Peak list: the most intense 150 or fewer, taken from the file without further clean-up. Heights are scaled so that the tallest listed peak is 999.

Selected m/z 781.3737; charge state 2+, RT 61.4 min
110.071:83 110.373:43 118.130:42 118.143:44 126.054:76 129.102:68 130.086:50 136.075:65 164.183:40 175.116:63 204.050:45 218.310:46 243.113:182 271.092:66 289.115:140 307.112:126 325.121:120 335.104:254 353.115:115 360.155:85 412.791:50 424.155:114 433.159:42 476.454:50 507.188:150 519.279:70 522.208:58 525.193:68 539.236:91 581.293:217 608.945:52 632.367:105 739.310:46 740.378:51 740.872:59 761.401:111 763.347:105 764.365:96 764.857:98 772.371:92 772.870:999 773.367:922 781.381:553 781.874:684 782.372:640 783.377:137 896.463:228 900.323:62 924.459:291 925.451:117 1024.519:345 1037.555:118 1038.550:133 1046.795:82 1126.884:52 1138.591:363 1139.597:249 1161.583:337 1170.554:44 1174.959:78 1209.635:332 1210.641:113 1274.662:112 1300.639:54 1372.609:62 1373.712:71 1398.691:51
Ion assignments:
m/z 519.279: y4
m/z 632.367: y5 +L
m/z 761.401: y6 +E
m/z 924.459: y7 +Y
m/z 1037.555: y8 +I
m/z 1138.591: y9 +T
m/z 1209.635: y10 +A
m/z 353.115: b2 +[Acetyl]-M[Oxidation]Y
m/z 424.155: b3 +A
m/z 525.193: b4 +T
m/z 129.102: y1-H2O
m/z 130.086: y1-NH3
m/z 335.104: b2-H2O
m/z 360.155: b3-CH4SO
m/z 507.188: b4-H2O
m/z 325.121: a2
m/z 772.371: prec-H2O++
m/z 772.870: prec-NH3++
m/z 136.075: imm. Y
m/z 773.367: prec-NH3++ iso1
m/z 1038.550: y8 iso1
m/z 1139.597: y9 iso1
m/z 1210.641: y10 iso1
Match: [Acetyl]-M[Oxidation]YATIYELKEDK (confident)
Calculated mass: 1560.7382 Da | Mass error: -3.4 ppm | Explained intensity: 47% | Organism: Homo sapiens | Precursor neutral mass: 1560.733 Da | Order taken from the database: M1-Y2, K9-K12

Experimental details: The origin of the sample is Homo sapiens. The digest was prepared with trypsin. Tandem mass spectra were obtained by HCD.